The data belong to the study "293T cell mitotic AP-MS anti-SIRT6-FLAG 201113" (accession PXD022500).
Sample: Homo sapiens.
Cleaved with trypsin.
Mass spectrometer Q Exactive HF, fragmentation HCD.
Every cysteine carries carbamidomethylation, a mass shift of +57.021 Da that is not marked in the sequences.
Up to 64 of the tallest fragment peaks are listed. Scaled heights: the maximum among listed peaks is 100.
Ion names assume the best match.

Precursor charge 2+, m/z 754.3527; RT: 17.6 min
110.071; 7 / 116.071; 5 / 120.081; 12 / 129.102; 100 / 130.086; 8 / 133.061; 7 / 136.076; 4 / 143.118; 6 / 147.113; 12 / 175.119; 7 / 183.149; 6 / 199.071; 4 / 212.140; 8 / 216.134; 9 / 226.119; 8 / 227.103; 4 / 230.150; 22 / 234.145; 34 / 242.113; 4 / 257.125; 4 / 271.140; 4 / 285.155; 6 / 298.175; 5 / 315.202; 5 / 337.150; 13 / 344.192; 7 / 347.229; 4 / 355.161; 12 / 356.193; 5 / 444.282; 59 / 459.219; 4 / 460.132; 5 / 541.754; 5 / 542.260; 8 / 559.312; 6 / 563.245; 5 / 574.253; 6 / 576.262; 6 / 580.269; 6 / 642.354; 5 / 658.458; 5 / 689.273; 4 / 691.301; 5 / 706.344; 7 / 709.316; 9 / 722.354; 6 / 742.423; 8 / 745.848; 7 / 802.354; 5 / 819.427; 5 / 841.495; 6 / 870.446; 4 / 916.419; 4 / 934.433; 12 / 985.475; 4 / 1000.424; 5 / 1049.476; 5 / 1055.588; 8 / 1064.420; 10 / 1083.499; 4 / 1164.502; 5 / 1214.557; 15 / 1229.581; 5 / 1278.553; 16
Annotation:
147.113  y1
234.145  y2
347.229  y3
444.282  y4
559.312  y5
706.344  y6
819.427  y7
1049.476  y9
1164.502  y10
1278.553  y11
230.150  b2
344.192  b3
459.219  b4
574.253  b5
689.273  b6
802.354  b7
1064.420  b9
129.102  y1-H2O
130.086  y1-NH3
216.134  y2-H2O
1214.557  y11-CH4SO
212.140  b2-H2O
1000.424  b9-CH4SO
722.354  precursor-CH4SO(2+)
298.175  internal PIS
460.132  internal NDDD
Ranking:
1. TKNDDDIM[+15.9949]DPISK | 99%
Mods: oxidation on M8; Monoisotopic mass: 1506.6872 Da; Mass error: +2.4 ppm; Backbone bonds with an ion: 11 of 12; Protein match: Serine/threonine-protein phosphatase 4 regulatory subunit 3A (PPP4R3A, Q6IN85); Protein positions: 703-715; Species: Homo sapiens; Observed mass: 1506.691 Da